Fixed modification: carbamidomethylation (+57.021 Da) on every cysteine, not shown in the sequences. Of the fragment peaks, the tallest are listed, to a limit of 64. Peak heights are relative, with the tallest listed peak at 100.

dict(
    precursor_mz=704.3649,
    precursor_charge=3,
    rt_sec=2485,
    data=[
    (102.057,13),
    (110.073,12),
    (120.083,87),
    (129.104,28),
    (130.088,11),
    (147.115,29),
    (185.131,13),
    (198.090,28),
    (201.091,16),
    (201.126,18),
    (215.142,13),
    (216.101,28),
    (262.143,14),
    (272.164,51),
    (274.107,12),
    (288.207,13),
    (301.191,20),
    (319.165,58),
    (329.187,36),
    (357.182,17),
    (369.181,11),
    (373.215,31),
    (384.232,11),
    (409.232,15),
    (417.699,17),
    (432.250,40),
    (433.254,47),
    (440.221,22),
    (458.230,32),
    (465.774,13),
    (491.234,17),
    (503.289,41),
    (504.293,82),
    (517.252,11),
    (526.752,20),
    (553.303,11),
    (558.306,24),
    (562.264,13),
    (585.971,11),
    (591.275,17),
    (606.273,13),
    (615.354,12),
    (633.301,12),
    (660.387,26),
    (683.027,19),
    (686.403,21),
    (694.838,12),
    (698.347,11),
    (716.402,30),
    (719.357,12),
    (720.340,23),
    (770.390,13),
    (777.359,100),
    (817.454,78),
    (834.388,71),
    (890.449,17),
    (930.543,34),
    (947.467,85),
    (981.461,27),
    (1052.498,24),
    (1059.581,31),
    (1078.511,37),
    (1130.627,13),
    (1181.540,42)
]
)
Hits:
- RNM(+15.99)TSLDFAEITTNKPEK | 0.99
Elemental formula: C89H147N25O32S | Precursor error: +17.2 ppm | Share of listed intensity explained: 41% | Cleavages seen: 11 of 17 | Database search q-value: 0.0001 | Species: Brochothrix thermosphacta | Measured neutral mass: 2110.073 Da | Order not shown by the fragments: R1-S5, N14-K15, P16-E17
Interpreted peaks: 120.08 (imm(F)) | 817.45 (y7+) | 834.39 (b7+) | 1181.54 (b10+) | 930.54 (y8+) | 373.22 (y3+) | 1059.58 (y9+) | 716.40 (y6+) | 147.12 (y1+) | 129.10 (y1-H2O+) | 981.46 (b8+) | 1052.50 (b9+) | 526.75 (b9++) | 683.03 (precursor-CH4SO+++) | 591.28 (b10++) | 417.70 (b7++) | 491.23 (b8++) | 409.23 (y7++) | 1130.63 (y10+) | 465.77 (y8++) | 770.39 (b7-CH4SO+) | 102.06 (imm(E)) | 606.27 (b5+) | 615.35 (y5+) | 719.36 (b6+) | 130.09 (y1-NH3+) | 698.35 (b12++)

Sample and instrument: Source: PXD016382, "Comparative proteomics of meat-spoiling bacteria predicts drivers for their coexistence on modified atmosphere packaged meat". Sample conditions: material: bacterial cells; medium: meat simulation medium; time: exponential growth phase. The protease here was trypsin. Which instrument and fragmentation? Q Exactive HF-X and HCD.